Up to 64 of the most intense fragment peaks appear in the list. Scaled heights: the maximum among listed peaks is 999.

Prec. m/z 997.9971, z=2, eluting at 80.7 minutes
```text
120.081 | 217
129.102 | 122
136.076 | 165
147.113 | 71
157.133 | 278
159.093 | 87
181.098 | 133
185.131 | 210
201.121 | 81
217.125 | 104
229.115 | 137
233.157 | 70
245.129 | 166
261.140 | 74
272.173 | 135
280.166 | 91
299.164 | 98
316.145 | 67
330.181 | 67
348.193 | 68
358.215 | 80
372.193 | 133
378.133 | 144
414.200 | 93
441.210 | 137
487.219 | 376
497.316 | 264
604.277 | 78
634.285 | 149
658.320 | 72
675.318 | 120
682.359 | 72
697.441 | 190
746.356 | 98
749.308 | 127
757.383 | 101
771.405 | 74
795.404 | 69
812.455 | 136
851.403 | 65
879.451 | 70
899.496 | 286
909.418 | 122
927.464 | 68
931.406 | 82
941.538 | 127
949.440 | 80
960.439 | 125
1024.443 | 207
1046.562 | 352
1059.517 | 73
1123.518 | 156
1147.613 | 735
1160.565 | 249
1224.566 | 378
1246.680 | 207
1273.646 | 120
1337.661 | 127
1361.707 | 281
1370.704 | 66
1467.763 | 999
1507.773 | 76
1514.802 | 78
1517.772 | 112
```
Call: (pyro)-QFLDFDVTFSDSLPKPR - very strong, 99%
Modifications: cyclisation to pyroglutamate on the N-terminus | Elemental formula: C93H135N21O28 | Theoretical neutral mass: 1993.9785 Da | Mass error: +0.6 ppm | Neutral mass: 1993.980 Da
Annotated peaks: {"120.081": "Imm-F", "272.173": "y2", "330.181": "int(VTF-H2O)", "348.193": "int(VTF)", "372.193": "b3", "378.133": "int(DFD)", "487.219": "b4", "497.316": "y4", "634.285": "b5", "697.441": "y6", "749.308": "b6", "812.455": "y7", "899.496": "y8", "931.406": "b8-H2O", "949.440": "b8", "1046.562": "y9", "1147.613": "y10", "1246.680": "y11", "1361.707": "y12"}

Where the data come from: The protein sample was treated with trypsin for digestion.